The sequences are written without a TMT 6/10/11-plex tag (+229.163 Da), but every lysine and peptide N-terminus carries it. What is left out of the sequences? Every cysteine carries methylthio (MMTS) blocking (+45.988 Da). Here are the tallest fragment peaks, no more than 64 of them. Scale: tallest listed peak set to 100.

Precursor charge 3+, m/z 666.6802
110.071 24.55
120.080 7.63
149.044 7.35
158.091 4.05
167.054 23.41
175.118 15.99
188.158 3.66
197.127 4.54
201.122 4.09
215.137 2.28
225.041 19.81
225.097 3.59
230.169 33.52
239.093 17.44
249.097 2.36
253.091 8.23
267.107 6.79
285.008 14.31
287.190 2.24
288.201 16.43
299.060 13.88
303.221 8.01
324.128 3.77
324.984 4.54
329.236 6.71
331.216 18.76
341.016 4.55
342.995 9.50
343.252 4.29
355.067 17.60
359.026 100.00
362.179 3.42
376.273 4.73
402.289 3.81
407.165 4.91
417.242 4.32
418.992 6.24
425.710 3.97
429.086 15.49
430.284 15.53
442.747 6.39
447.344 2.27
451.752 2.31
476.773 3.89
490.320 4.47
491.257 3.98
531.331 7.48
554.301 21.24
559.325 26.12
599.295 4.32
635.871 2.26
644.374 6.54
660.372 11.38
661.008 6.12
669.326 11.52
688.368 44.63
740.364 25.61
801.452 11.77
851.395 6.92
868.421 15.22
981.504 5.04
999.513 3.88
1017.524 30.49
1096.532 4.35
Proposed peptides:
- TVEELTDLQADHELR: 99%
Mods: only the fixed ones | Elemental formula: C82[13C]4H141N22[15N]O31 | Calculated mass: 1997.0268 Da | Mass error: -4.0 ppm | Backbone bonds with an ion: 14 of 14 | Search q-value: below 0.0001 | From protein: Cilia- and flagella-associated protein 418 (Cfap418, Q6AY71) | Species: Rattus norvegicus | Measured neutral mass: 1997.019 Da | Residues the ladder does not order: none
Peak annotations: y1 175.118 | y2 288.201 | y3 417.242 | y4 554.301 | y5 669.326 | y6 740.364 | y7 868.421 | y8 981.504 | y8²⁺ 491.257 | y9 1096.532 | y10²⁺ 599.295 | b1 331.216 | b2 430.284 | b3 559.325 | b4 688.368 | b5 801.452 | b7 1017.524 | y1-NH3 158.091 | y7-NH3 851.395 | y7-H2O²⁺ 425.710 | b7-H2O 999.513 | a1 303.221 | a2 402.289 | a3 531.331 | a4 660.372 | precursor-NH3³⁺ 661.008 | int LT-H2O 197.127 | int LT 215.137 | int DH-CO 225.097 | int HE-H2O 249.097 | int DH 253.091 | int HE 267.107 | int ADH 324.128 | imm H 110.071 | intact tag 230.169

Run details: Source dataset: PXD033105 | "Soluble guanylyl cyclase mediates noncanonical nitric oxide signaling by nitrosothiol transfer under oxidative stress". Species in the dataset: Mus musculus and Rattus norvegicus. The sample was digested using trypsin. Run on Q Exactive HF.